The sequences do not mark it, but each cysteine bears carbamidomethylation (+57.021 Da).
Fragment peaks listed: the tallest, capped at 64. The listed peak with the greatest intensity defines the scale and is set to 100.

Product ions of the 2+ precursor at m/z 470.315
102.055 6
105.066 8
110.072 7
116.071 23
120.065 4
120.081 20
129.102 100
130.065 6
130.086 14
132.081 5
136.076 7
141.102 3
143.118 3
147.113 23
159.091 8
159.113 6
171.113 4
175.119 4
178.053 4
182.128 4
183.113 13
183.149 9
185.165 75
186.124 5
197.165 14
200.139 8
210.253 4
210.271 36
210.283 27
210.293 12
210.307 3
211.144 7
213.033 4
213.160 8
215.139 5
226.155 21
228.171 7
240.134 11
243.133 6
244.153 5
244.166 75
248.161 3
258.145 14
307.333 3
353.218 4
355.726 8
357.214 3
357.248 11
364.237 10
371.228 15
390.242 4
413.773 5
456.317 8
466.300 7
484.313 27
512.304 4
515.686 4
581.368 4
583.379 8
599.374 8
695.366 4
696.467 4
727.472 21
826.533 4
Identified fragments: y1 +K 147.113, y2 +P 244.166, y3 +L 357.248, y5 +EL 599.374, y6 +K 727.472, y6^2+ 364.237, y7 +V 826.533, y7^2+ 413.773, b2 +LV 213.160, b5 +KEL 583.379, b6 +L 696.467, y1-18 129.102, y1-17 130.086, y2-18 226.155, y5-18 581.368, y6-17^2+ 355.726, a2 185.165, int. KEL-18 353.218, int. VKE 357.214, int. KEL 371.228, int. KELL 484.313, E immonium 102.055
Candidate peptides: {"LVKELLPK": "99%"}
PTMs: none
Theoretical neutral mass: 938.6165 Da
Intensity explained: 57%
Cleavages seen: 6 of 7
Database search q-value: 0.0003
Neutral mass: 938.615 Da

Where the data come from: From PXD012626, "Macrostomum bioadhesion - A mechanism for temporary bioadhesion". The biological material was derived from Macrostomum lignano. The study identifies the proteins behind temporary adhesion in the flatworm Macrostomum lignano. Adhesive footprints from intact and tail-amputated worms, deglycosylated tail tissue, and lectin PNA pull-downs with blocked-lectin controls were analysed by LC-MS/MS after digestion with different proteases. The sample: strain: DV1. The peptides come from proteins digested with trypsin. The peptide ions were fragmented by HCD; the mass spectrometer was Q Exactive.